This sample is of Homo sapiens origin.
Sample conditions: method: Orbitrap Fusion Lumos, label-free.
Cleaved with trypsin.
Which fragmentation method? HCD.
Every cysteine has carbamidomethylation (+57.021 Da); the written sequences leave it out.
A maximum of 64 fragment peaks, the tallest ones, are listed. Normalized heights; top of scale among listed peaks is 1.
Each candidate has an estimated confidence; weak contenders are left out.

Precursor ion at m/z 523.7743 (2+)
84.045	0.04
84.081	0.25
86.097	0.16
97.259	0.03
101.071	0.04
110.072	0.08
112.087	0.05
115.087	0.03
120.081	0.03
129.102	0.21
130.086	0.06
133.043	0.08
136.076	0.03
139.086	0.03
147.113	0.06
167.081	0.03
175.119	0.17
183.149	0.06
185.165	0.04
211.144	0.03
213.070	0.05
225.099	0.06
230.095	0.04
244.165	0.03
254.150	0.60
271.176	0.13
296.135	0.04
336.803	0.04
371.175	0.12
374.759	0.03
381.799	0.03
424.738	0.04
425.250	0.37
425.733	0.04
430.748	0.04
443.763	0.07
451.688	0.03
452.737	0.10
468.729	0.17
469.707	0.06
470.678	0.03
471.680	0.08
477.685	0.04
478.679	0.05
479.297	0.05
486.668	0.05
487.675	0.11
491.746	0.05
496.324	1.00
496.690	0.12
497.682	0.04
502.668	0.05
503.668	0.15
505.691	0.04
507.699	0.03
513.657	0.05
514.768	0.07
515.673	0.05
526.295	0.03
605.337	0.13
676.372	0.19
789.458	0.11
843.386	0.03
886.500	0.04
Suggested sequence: CPLASTNKR - 0.99
PTMs: only the fixed ones; Molecular formula: C42H75N15O14S; Monoisotopic mass: 1045.5339 Da; Mass error: +0.2 ppm; Explained intensity: 23%; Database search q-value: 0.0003; Species: Homo sapiens; Order not fixed by the main ion series: S5-K8
Marked peaks:
| m/z | ion |
|---|---|
| 84.081 | K-NH3 immonium |
| 676.372 | y6+ |
| 175.119 | y1+ |
| 86.097 | L/I immonium |
| 605.337 | y5+ |
| 371.175 | b3+ |
| 789.458 | y7+ |
| 133.043 | a1+ |
| 514.768 | precursor-H2O++ |
| 443.763 | y8++ |
| 112.087 | R-NH3 immonium |
| 230.095 | a2+ |